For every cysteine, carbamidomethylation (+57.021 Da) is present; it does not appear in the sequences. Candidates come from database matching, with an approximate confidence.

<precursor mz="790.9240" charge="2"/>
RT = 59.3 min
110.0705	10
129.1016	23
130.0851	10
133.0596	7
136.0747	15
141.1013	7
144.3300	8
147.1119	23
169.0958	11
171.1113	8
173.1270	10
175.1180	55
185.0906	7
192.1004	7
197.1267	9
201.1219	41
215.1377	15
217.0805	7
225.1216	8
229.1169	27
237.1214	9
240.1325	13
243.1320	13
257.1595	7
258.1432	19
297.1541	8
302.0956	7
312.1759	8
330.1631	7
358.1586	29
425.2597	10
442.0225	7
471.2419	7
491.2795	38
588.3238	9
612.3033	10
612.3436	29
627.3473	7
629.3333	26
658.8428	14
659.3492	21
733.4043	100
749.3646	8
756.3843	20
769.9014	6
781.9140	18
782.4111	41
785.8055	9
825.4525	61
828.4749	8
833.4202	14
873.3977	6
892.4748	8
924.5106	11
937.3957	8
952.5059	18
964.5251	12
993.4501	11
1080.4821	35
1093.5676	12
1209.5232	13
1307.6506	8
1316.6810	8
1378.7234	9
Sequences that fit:
1) DLEIERPVPGSNVR [99%]
Modifications: none | Calculated mass: 1579.8318 Da | Explained intensity: 59% | Cleavages seen: 9 of 13 | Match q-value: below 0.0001 | Protein: N-myc downstream regulated 1a (NDRG1, A0A671Y858) | Location: 248-261 | Residues whose order the peaks leave open: P7-V8, P9-N12
Peak labels:
175.1180	y1
197.1267	PV internal
201.1219	a2
215.1377	LE-CO internal
225.1216	LE-H2O internal
229.1169	b2
243.1320	LE internal
257.1595	y2-NH3
330.1631	a3
358.1586	b3
471.2419	b4
491.2795	y9^2
612.3033	y6-NH3
612.3436	y11^2
629.3333	y6
733.4043	y13^2
756.3843	b6
781.9140	precursor-H2O^2
782.4111	precursor-NH3^2
825.4525	y8
924.5106	a8
952.5059	b8
964.5251	y9-NH3
1093.5676	y10-NH3
1307.6506	b12

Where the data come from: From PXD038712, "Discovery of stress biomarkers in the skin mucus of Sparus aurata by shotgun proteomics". Sample: Sparus aurata. Recorded for this sample: material: skin mucus; treatment: hypoxia. The digestion used trypsin. Note that the instrument was Q Exactive.